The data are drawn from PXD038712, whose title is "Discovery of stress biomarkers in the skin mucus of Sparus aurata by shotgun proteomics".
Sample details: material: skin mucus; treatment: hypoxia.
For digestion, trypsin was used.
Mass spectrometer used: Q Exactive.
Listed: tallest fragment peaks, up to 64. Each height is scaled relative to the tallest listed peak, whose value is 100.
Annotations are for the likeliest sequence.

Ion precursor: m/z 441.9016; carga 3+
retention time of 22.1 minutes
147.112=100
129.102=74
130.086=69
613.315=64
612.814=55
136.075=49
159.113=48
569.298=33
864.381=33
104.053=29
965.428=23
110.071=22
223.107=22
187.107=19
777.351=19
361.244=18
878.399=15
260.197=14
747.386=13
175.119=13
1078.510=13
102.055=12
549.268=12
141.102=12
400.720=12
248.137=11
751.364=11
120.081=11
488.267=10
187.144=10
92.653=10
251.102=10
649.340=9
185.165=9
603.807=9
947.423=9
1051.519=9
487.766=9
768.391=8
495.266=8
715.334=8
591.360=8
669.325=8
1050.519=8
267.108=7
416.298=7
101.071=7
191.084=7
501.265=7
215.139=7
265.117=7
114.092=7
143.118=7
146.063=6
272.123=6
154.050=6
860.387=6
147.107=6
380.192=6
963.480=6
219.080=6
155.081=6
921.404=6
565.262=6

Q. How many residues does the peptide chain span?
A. It has 12 residues.

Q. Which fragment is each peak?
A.
* 147.11 = y1
* 260.20 = y2
* 361.24 = y3
* 747.39 = y7
* 487.77 = y9^2
* 569.30 = y10^2
* 612.81 = y11^2
* 187.11 = b2
* 129.10 = y1-H2O
* 130.09 = y1-NH3
* 603.81 = y11-H2O^2
* 159.11 = a2
* 272.12 = PSS internal
* 136.08 = Y immonium
* 488.27 = y9^2+i
* 613.32 = y11^2+i

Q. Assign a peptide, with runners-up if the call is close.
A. VSYARPSSDTIK - very strong

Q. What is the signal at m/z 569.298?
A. m/z 569.298 is y10^2: the last 10 residues (YARPSSDTIK), charge 2+.

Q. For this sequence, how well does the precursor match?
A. The mass error is 0.0 ppm, as the calculated m/z is 441.9016.

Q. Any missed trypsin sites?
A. The peptide contains none.

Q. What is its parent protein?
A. ELAV-like protein (ELAVL1, A0A671VD46), residues 126 to 137.